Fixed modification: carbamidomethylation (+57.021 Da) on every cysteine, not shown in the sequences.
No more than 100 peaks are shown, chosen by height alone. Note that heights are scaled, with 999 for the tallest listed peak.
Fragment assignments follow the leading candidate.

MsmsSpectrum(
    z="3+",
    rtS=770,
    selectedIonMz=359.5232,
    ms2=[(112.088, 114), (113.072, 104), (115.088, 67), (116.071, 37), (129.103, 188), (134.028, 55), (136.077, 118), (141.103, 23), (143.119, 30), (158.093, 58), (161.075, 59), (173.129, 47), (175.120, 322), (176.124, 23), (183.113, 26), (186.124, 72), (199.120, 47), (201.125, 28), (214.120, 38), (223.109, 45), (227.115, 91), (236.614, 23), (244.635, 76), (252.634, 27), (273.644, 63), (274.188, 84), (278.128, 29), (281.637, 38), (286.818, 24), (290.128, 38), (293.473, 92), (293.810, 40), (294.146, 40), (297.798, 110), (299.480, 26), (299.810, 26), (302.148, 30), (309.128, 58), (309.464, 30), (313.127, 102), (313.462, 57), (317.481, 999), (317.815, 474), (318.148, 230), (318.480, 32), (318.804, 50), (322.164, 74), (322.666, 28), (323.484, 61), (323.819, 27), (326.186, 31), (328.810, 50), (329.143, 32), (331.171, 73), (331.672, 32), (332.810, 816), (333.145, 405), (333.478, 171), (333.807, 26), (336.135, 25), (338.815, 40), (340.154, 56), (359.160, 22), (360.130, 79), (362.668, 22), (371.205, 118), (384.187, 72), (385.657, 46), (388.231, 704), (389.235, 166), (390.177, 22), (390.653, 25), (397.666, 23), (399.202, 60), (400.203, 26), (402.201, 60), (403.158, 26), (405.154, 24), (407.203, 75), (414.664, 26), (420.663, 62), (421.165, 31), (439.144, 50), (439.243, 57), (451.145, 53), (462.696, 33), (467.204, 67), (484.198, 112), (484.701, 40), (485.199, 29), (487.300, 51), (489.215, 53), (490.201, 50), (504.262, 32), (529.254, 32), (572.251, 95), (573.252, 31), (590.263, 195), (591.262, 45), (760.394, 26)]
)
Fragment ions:
m/z 112.088: imm. R-17
m/z 158.093: y1-17
m/z 161.075: a2
m/z 175.120: y1
m/z 176.124: y1 M+1
m/z 274.188: y2
m/z 371.205: y3-17
m/z 388.231: y3
m/z 389.235: y3 M+1
m/z 402.201: internal KGDT
m/z 487.300: y4
m/z 489.215: b5
m/z 572.251: b6-18
m/z 573.252: b6-18 M+1
m/z 590.263: b6
m/z 591.262: b6 M+1
m/z 760.394: y7
Matches:
#1 GMKGDTVNVR, 99%
Modified residues: none
Monoisotopic mass: 1075.5444 Da
Precursor mass error: +3.1 ppm
Intensity explained: 24%
Bonds covered: 6 of 9
Neutral mass: 1075.548 Da
Order taken from the database: G1-K3, G4-D5

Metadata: Derived from Mus musculus. Sample conditions: material: sperm; extract: acid-extracted protein, gel band of protamine 1 and 2. The protease here was trypsin. Data acquired on Q Exactive.